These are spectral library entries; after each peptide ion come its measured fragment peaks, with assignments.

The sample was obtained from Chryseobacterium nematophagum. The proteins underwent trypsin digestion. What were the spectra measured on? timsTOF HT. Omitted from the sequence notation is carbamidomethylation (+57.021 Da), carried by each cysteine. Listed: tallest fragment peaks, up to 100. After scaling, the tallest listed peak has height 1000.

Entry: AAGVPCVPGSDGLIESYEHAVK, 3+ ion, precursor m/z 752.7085
258.09, 51 [PC internal] / 266.15, 16 / 271.18, 69 [a4] / 299.17, 24 [b4] / 329.16, 12
357.14, 10 [PGSD internal] / 357.16, 125 [VPC internal] / 454.28, 22 [y4] / 499.25, 14 / 527.25, 22 [PGSDGL internal]
583.32, 23 [y5] / 640.33, 17 / 655.33, 29 [b7] / 678.81, 11 / 713.29, 28
717.29, 12 / 746.39, 34 [y6] / 770.32, 57 / 816.35, 12 / 833.42, 101 [y7]
851.43, 12 / 857.39, 12 / 883.40, 93 / 931.45, 13 / 944.45, 27 [y8-18]
961.46, 12 / 962.46, 160 [y8] / 996.48, 26 / 1068.48, 19 [b12] / 1075.54, 82 [y9]
1188.62, 11 [y10] / 1245.65, 12 [y11] / 1246.65, 13 [y11 iso1] / 1285.57, 12 / 1356.61, 29
1360.67, 17 [y12] / 1455.68, 23 / 1504.73, 25 [y14] / 1505.65, 13 / 1583.78, 28 [y15-18]
1601.77, 49 / 1601.79, 451 [y15] / 1641.73, 14 / 1700.85, 99 [y16] / 1711.77, 39
1725.81, 10 / 1811.84, 26 / 1860.89, 23 [y17] / 1927.91, 24 / 1939.92, 16
1939.93, 37 / 1957.94, 1000 [y18] / 2000.01, 11 / 2040.97, 14 / 2058.01, 12
2256.10, 11 [precursor]
P(correct): 99%

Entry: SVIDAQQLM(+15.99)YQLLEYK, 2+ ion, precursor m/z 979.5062
310.17, 81 [y2] / 342.20, 175 / 415.21, 67 [b4] / 428.21, 145 [IDAQ internal] / 439.21, 54
439.22, 141 [y3] / 455.29, 304 / 456.24, 42 / 502.26, 560 / 513.26, 46
540.36, 48 / 540.38, 43 / 552.30, 102 [y4] / 556.27, 56 / 568.37, 147
569.33, 61 / 570.28, 65 / 589.29, 609 / 589.30, 255 / 600.34, 56
614.32, 46 [b6] / 637.35, 45 / 646.33, 40 / 665.39, 238 [y5] / 677.40, 63
702.37, 152 / 702.39, 77 / 724.35, 67 / 742.38, 103 [b7] / 754.40, 77
779.43, 46 / 779.43, 54 / 793.44, 46 [y6] / 796.46, 76 / 797.39, 44
837.44, 102 [b8-18] / 849.46, 260 / 855.46, 60 [b8] / 859.40, 60 / 859.43, 51
864.41, 46 / 865.46, 89 / 867.50, 143 / 886.47, 83 [y14^2] / 912.41, 50
921.52, 42 / 931.41, 59 / 931.44, 56 / 938.52, 81 / 945.72, 41
956.51, 155 [y7] / 962.00, 66 / 972.06, 50 / 984.48, 53 [b9-18] / 1020.51, 220
1021.50, 96 / 1025.59, 47 / 1026.58, 49 / 1044.62, 44 / 1091.54, 138
1091.56, 128 / 1103.54, 176 [y8] / 1152.64, 47 [y9-64] / 1162.56, 49 / 1162.59, 110
1216.63, 164 [y9] / 1246.68, 69 / 1256.66, 67 / 1276.63, 126 / 1327.65, 54 [y10-17]
1344.68, 51 [y10] / 1344.71, 60 / 1345.68, 65 [y10 iso1] / 1369.76, 59 / 1390.67, 186
1472.74, 69 / 1472.75, 118 [y11] / 1485.73, 72 / 1503.74, 106 / 1503.76, 62
1507.74, 42 / 1543.78, 52 [y12] / 1585.72, 46 / 1615.84, 189 / 1641.80, 59 [y13-17]
1658.81, 51 [y13] / 1707.91, 90 [y14-64] / 1726.81, 57 / 1754.87, 46 [y14-17] / 1771.90, 190 [y14]
1810.89, 51 / 1894.03, 53 / 1924.01, 65 / 1939.00, 287 / 1940.93, 65
1955.05, 76 / 1956.86, 61 / 1957.01, 1000 / 1959.06, 308 / 1962.97, 45
P(correct): 99%

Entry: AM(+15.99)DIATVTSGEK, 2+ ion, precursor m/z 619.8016
334.10, 141 [b3] / 339.20, 250 / 351.17, 201 / 387.20, 185 / 399.23, 145
399.65, 155 / 407.20, 141 / 411.23, 227 / 419.20, 279 / 419.22, 180
420.21, 272 [y4] / 420.24, 185 / 420.28, 159 / 426.20, 190 / 427.23, 265
429.16, 220 / 431.23, 204 / 434.20, 176 / 466.18, 201 / 468.74, 232
472.23, 220 / 472.75, 148 / 490.24, 267 / 495.70, 400 / 499.30, 529
502.29, 166 / 503.29, 283 / 503.79, 290 / 504.27, 211 / 510.31, 185
515.95, 162 / 522.27, 157 / 528.21, 169 / 532.78, 162 / 534.97, 176
537.80, 337 / 540.77, 145 / 543.77, 162 / 547.30, 169 / 553.29, 180
568.32, 162 / 570.32, 152 / 570.34, 342 / 573.78, 199 / 584.29, 208
588.30, 443 / 589.72, 171 / 596.65, 237 / 596.98, 225 / 597.83, 335
599.95, 169 / 604.93, 349 / 605.29, 312 / 606.34, 302 / 607.27, 190
610.80, 546 [precursor-18^2] / 611.33, 183 / 612.32, 152 / 613.62, 265 / 614.91, 229
615.27, 164 / 622.33, 183 / 626.35, 141 / 629.20, 152 / 645.34, 201
645.83, 197 / 646.82, 227 / 654.33, 190 / 662.85, 178 / 675.69, 173
680.78, 180 / 681.40, 234 / 685.36, 766 / 709.44, 302 / 721.37, 754 [y7]
721.39, 166 / 733.35, 169 / 756.40, 709 / 774.41, 176 [y8-18] / 776.40, 190
792.41, 682 [y8] / 792.43, 239 / 794.91, 244 / 804.91, 190 / 818.40, 314
819.43, 370 / 829.45, 342 / 840.41, 234 / 851.97, 255 / 853.45, 761
853.47, 204 / 869.46, 171 / 881.47, 372 / 905.49, 436 [y9] / 980.55, 152
1005.53, 499 / 1020.52, 838 [y10] / 1028.51, 152 / 1041.56, 190 / 1237.60, 1000
P(correct): 99%

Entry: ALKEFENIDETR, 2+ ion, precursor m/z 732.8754
276.16, 24 [y2] / 405.21, 21 [y3] / 406.22, 13 / 442.26, 96 [b4] / 520.24, 44 [y4]
534.26, 12 [KEFE internal] / 561.34, 14 [a5] / 589.34, 47 [b5] / 631.84, 27 / 632.32, 54
633.32, 30 [y5] / 675.34, 12 / 688.35, 24 [y11-18^2] / 697.35, 38 [y11^2] / 702.36, 11
715.35, 13 / 718.38, 19 [b6] / 730.34, 10 [y6-17] / 747.36, 102 [y6] / 748.36, 29
799.52, 11 / 815.41, 11 / 876.40, 111 [y7] / 1005.47, 12 [y8-18] / 1008.45, 13
1023.47, 189 [y8] / 1060.53, 15 [b9] / 1134.51, 11 [y9-18] / 1152.52, 193 [y9] / 1187.43, 12
1187.44, 15 / 1187.46, 15 / 1280.61, 406 [y10] / 1310.70, 14 / 1393.70, 79 [y11]
1446.71, 109 / 1447.63, 20 / 1463.69, 38 / 1464.73, 1000 [precursor] / 1465.78, 95
1467.65, 13
P(correct): 99%